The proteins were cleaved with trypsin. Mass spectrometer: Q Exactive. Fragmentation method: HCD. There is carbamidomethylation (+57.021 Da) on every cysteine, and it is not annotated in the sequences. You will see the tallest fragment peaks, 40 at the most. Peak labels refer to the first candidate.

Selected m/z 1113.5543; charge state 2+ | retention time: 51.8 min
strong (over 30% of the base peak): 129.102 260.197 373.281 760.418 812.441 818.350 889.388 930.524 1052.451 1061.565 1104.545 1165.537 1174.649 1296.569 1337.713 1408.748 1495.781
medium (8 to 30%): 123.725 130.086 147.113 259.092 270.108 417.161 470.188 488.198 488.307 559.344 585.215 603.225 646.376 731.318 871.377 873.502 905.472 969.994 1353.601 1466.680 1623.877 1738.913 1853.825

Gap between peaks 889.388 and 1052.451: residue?
The residue mass of tyrosine (Y) is 163.063, which matches the gap of 163.063.

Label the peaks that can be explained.
y1-H2O (129.102) | y1-NH3 (130.086) | y1 (147.113) | int(EE) (259.092) | y2 (260.197) | b3-H2O (270.108) | y3 (373.281) | b4 (417.161) | b5-H2O (470.188) | b5 (488.198) | y4 (488.307) | y5 (559.344) | b6-H2O (585.215) | b6 (603.225) | y6 (646.376) | b7 (731.318) | y7 (760.418) | y15^2 (812.441) | b8 (818.350) | b9-H2O (871.377) | y8 (873.502) | b9 (889.388) | y17^2 (905.472) | y9 (930.524) | y18^2 (969.994) | b10 (1052.451) | y10 (1061.565) | parent-H2O^2 (1104.545) | b11 (1165.537) | y11 (1174.649) | b12 (1296.569) | y12 (1337.713) | b13 (1353.601) | y13 (1408.748) | b14 (1466.680) | y14 (1495.781) | y15 (1623.877) | y16 (1738.913) | b18 (1853.825)

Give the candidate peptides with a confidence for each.
GTEEADKSAYLMGLNSADLLK
Confidence in the match: high, 99%